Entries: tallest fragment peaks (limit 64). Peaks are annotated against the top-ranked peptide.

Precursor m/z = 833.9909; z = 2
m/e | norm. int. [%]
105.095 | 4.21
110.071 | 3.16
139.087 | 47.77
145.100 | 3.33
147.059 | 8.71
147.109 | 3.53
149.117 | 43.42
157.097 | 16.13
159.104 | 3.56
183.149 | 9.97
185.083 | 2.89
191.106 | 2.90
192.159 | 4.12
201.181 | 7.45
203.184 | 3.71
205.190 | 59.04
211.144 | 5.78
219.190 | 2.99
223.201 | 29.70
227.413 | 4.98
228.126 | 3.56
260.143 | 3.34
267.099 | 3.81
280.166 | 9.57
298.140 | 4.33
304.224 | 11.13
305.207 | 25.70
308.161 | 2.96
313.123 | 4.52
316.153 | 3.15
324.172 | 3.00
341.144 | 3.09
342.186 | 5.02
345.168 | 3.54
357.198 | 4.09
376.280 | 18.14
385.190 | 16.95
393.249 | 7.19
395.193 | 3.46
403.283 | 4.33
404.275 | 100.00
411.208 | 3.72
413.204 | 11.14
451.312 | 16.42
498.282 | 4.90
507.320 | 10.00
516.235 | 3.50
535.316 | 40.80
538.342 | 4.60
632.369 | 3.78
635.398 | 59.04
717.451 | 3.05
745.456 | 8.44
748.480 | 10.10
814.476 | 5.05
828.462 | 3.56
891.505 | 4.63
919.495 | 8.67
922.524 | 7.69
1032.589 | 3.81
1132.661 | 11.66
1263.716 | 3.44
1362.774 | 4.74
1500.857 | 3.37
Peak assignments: 451.312 y1, 538.342 y2, 635.398 y3, 748.480 y4, 922.524 y5, 1132.661 y7, 404.275 b1, 535.316 b2, 632.369 b3, 745.456 b4, 919.495 b5, 1032.589 b6, 376.280 a1, 507.320 a2, 891.505 a5, 183.149 internal PI-CO, 211.144 internal PI, 385.190 internal PIC[Propionamide]
Rank 1: [iTRAQ8plex]-VMPIC[Propionamide]LPSK[iTRAQ8plex]
How sure: 0.90
Lower-ranked matches: nothing close
Formula: C61[13C]14H131N17[15N]2O18S2; Precursor mass error: -5.9 ppm; Intensity explained: 46%; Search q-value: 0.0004; Measured neutral mass: 1665.967 Da

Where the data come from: Material from Capra hircus was analysed. The sample: strain: Anhui white goat; material: ovary; itraq mix: prepubertal and pubertal ovaries. Proteolytic enzyme: trypsin. The mass spectrometer used for acquisition was Q Exactive HF.